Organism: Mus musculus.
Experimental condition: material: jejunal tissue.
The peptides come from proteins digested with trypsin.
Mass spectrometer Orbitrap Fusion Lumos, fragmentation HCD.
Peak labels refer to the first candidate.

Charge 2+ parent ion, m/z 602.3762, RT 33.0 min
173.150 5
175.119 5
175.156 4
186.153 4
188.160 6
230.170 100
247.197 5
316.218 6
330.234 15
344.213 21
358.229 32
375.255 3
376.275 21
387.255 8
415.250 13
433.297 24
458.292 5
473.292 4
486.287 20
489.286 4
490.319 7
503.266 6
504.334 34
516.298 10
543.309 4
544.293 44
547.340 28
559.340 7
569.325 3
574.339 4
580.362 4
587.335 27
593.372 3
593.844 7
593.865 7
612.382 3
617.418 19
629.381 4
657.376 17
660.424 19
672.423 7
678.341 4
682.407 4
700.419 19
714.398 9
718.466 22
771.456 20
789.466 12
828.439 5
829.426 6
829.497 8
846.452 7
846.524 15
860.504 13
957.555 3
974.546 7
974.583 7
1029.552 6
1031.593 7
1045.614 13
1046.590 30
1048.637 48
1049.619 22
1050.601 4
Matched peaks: intact tag (230.170), a1 (330.234), b1 (358.229), y1 (376.275), y6-NH3²⁺ (415.250), y2 (433.297), a2 (458.292), b2 (486.287), y3 (504.334), a3 (559.340), b3-H2O (569.325), b3 (587.335), parent-H2O²⁺ (593.372), parent-NH3²⁺ (593.865), y4 (617.418), a4 (672.423), b4-H2O (682.407), b4 (700.419), y5 (718.466), b5 (771.456), y6-NH3 (829.497), y6 (846.524)
Possible identities: {"[TMT6plex]-QQTIAGK[TMT6plex]": "very strong"}
Modifications: a TMT 6/10/11-plex tag on the N-terminus and a TMT 6/10/11-plex tag on K7
Formula: C47[13C]8H96N12[15N]2O15
Error: -0.8 ppm
Matched intensity: 50%
Protein's organism: Mus musculus
Measured neutral mass: 1202.738 Da
Cleavage: one end was not made by the enzyme